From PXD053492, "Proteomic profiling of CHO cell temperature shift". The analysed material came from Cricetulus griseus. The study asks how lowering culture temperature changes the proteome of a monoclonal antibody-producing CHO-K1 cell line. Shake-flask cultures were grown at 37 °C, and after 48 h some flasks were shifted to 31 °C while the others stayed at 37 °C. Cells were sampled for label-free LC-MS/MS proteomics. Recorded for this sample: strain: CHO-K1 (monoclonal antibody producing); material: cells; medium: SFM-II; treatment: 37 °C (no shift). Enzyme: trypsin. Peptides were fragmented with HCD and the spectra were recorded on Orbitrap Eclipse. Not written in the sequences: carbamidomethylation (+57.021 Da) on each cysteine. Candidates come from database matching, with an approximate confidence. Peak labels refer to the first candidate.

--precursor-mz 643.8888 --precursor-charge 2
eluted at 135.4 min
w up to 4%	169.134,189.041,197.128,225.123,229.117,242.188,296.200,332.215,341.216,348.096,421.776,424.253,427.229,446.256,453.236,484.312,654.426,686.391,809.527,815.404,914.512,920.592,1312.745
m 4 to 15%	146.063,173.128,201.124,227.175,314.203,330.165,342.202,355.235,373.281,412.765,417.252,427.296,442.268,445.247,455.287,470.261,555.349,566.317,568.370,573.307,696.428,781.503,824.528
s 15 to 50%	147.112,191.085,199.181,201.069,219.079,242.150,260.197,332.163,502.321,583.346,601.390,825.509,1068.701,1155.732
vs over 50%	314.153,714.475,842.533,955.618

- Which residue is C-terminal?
  That is lysine (K).

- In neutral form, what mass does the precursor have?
  The expression (m/z − 1.00728) × 2 evaluates to 1285.763 Da.

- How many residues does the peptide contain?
  Peptide length = 11 residues.

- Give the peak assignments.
  y7 842.53
b3-H2O 314.15
y8 955.62
y6 714.48
b3 332.16
b2 219.08
a2 191.09
y7-NH3 825.51
y10 1155.73
y5 601.39
y4 502.32
y9 1068.70
b2-H2O 201.07
y1 147.11
y2 260.20
LL-CO internal 199.18
LQ internal 242.15
y3 373.28
LVE internal 342.20
LL internal 227.18
LLQ internal 355.24
y7-H2O 824.53
b4 445.25
LVEI internal 455.29
SL internal 201.12
SL-CO internal 173.13
a4 417.25
y7-H2O++ 412.77
QLVE internal 470.26
b5 573.31
SLLQ internal 442.27
QLV internal 341.22
b6 686.39
y2-H2O 242.19
y4-H2O 484.31
VE internal 229.12

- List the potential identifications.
  MSLLQLVEILK
Reliability: 0.99

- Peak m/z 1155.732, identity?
  m/z 1155.732 is identified as y10, representing the last 10 residues (SLLQLVEILK), charge 1+.